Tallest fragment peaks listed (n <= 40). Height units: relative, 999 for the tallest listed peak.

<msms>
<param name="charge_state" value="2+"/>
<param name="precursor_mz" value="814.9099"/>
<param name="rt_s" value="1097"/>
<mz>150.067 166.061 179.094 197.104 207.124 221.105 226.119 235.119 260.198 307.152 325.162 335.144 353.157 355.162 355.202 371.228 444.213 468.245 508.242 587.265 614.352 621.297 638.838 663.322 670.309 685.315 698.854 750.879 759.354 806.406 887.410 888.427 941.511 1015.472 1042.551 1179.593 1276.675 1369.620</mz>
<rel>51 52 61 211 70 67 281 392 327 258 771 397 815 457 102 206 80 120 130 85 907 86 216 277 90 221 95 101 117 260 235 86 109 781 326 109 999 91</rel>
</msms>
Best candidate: GASHPHTAQQPQELK
Confidence in the match: 99%
Other contenders: n/a
Modified residues: none
Calculated monoisotopic mass: 1627.8067 Da
Mass error: -0.9 ppm
Intensity explained: 90%
Bond coverage: 9 of 14
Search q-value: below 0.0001
Organism: Pseudomonas aeruginosa
Stretches of unproven order: G1-A2, S3-H4, P11-E13, L14-K15
Peak annotations:
internal HP-CO	207.124
internal QP	226.119
internal HP	235.119
y(2)	260.198
a(4)	325.162
b(4)-H2O	335.144
b(4)	353.157
internal PQE	355.162
y(3)-H2O	371.228
b(9)^2	444.213
internal PQEL	468.245
b(10)^2	508.242
b(6)	587.265
y(5)	614.352
y(11)^2	638.838
internal PHTAQQ	663.322
b(7)-H2O	670.309
b(13)^2	685.315
y(12)-NH3^2	698.854
y(13)^2	750.879
b(8)	759.354
precursor-NH3^2	806.406
b(9)	887.410
y(8)	941.511
b(10)	1015.472
y(9)	1042.551
y(10)	1179.593
y(11)	1276.675
b(13)	1369.620

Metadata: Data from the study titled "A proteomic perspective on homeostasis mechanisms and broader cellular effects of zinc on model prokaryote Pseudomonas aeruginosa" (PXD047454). The specimen is from Pseudomonas aeruginosa PAO1. Conditions of this sample: material: cells; medium: M9 minimal medium; time: 16 h (mid-log phase). Enzyme used for proteolysis: trypsin. These spectra were measured on Q Exactive.